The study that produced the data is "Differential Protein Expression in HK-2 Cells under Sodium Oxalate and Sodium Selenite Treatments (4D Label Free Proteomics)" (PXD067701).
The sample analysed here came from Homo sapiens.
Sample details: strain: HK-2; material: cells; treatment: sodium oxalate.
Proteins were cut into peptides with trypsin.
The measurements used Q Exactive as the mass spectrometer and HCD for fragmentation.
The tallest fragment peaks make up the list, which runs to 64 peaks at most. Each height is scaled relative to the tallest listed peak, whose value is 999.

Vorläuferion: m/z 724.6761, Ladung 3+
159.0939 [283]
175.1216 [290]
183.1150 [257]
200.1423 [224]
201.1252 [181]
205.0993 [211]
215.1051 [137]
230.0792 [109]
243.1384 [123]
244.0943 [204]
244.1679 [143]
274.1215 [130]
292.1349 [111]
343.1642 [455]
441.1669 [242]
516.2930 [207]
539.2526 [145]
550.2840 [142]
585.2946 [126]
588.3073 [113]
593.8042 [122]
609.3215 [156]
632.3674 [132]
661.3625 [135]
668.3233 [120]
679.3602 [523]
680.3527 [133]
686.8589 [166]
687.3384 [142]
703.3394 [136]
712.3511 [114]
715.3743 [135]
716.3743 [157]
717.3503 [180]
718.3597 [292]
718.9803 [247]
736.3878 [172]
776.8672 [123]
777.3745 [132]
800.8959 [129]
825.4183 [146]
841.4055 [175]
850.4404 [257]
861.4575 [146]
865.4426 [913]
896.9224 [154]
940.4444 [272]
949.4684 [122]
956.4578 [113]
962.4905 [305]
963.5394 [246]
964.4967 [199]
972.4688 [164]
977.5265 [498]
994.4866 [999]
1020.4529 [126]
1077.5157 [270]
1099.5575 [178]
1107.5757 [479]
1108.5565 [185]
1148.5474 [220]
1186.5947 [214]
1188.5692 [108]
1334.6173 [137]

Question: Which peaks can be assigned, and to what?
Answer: 159.0939 imm W, 175.1216 y1, 205.0993 b2, 274.1215 b3-H2O, 292.1349 b3, 539.2526 y9^2, 703.3394 y12^2, 718.9803 precursor-NH3^3, 776.8672 y13^2, 777.3745 y13^2 iso1, 825.4183 y7, 841.4055 y14^2, 896.9224 y15-NH3^2, 940.4444 y8, 1077.5157 y9, 1148.5474 y10, 1334.6173 y11

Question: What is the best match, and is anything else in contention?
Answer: FGSAQEFAWAHDSSEYAIR, near certain, 99%